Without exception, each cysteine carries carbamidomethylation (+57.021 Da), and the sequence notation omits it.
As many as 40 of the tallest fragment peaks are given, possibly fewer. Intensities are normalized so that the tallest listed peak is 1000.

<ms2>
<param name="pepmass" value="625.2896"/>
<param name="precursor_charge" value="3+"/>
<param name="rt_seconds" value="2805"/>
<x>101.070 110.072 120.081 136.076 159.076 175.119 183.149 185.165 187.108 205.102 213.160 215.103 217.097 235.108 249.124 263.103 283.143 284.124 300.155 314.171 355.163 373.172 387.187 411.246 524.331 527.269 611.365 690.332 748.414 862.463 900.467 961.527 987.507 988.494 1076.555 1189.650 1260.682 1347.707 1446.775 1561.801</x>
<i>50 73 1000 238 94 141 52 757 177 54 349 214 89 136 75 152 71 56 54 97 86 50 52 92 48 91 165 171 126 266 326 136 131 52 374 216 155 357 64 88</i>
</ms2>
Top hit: FDFYDAQSPIYTHNR - 90%
Chemical formula: C86H116N22O26 | Calculated monoisotopic mass: 1872.8431 Da | Intensity explained: 37% | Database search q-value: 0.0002 | Source protein: Glucose-1-phosphate adenylyltransferase (glgC, S6A0Z5) | Residues: 289-303 | Neutral mass: 1872.847 Da | Residues whose order the peaks leave open: F1-D2, F3-Q7, P9-I10, T12-N14
Peak labels: 101.070 (immonium Q), 110.072 (immonium H), 120.081 (immonium F), 136.076 (immonium Y), 175.119 (y1), 205.102 (y3-NH3^2), 235.108 (a2), 263.103 (b2), 527.269 (y4), 690.332 (y5), 900.467 (y7), 987.507 (y8)
Another precursor seems to contribute: IVVDVSALDVNHSLHVR, 3+, precursor 625.02. Ions: 213.160 (b2), 411.246 (y3), 524.331 (y4), 611.365 (y5), 862.463 (y7), 1076.555 (y9), 1189.650 (y10), 1260.682 (y11), 1347.707 (y12), 1446.775 (y13), 1561.801 (y14)

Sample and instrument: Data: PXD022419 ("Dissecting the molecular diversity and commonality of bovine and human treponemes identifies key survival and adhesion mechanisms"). Sample details: organism: Treponema pedis; material: cell pellet. Peptides were produced with trypsin as the protease. The data come from Q Exactive.